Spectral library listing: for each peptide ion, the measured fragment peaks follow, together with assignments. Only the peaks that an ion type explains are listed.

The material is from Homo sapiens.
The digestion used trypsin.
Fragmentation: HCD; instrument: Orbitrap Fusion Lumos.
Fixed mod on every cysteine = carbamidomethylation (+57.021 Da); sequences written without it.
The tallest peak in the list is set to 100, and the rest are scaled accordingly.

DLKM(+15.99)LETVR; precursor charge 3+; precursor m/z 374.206
158.092 <6> y1-NH3
175.119 <33> y1
188.121 <2> y3^2
201.123 <100> a2
229.118 <6> b2
233.132 <3> internal M(+15.99)L-CO
242.187 <3> internal LK
243.134 <1> internal LE
243.623 <1> b4-H2O^2
252.628 <8> b4^2
257.161 <6> y2-NH3
261.127 <6> internal M(+15.99)L
274.188 <17> y2
276.138 <5> internal KM(+15.99)
339.203 <9> b3-H2O
352.873 <2> p-CH4SO^3
357.214 <20> b3
389.222 <5> internal LKM(+15.99)
390.171 <1> internal M(+15.99)LE
414.751 <14> y7-CH4SO^2
437.745 <15> y7-H2O^2
438.241 <10> y7-NH3^2
440.252 <9> b4-CH4SO
446.750 <22> y7^2
486.268 <41> y4-H2O
504.247 <13> b4
504.279 <26> y4
518.265 <7> internal KM(+15.99)LE
553.335 <6> b5-CH4SO
599.351 <9> y5-H2O
617.361 <19> y5
700.399 <18> y6-CH4SO
764.397 <10> y6
Confidence: almost certain

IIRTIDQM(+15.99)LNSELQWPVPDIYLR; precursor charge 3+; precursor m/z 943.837
159.092 <5> imm W
169.134 <4> internal PV-CO
175.119 <2> y1
197.128 <3> internal PV
242.150 <2> internal LQ
371.193 <1> internal ELQ
383.208 <2> internal WPV
383.277 <2> b3
388.720 <2> y6^2
451.267 <2> y3
486.781 <3> y8^2
494.268 <2> b8^2
564.351 <4> y4
579.820 <7> y9^2
597.409 <1> b5
607.833 <2> b10^2
634.846 <2> y10-H2O^2
651.349 <3> b11^2
679.378 <1> y5
706.866 <4> b12-H2O^2
712.437 <4> b6
715.871 <4> b12^2
716.374 <5> b12^2 isotope
758.415 <1> y6-H2O
772.414 <4> b13^2
776.432 <22> y6
827.934 <3> b14-NH3^2
836.443 <6> b14^2
840.498 <3> b7
875.500 <4> y7
920.482 <2> b15-H2O^2
920.974 <4> b15-NH3^2
929.483 <13> b15^2
972.553 <100> y8
978.006 <1> b16^2
978.505 <2> b16^2 isotope
987.531 <5> b8
1100.618 <5> b9
1158.632 <25> y9
1214.657 <6> b10
1269.668 <3> y10-NH3
1286.691 <10> y10
1301.689 <3> b11
1399.773 <3> y11
1430.732 <8> b12
1543.819 <8> b13
1607.874 <2> b14-CH4SO
1671.877 <12> b14
1857.951 <6> b15
Confidence: almost certain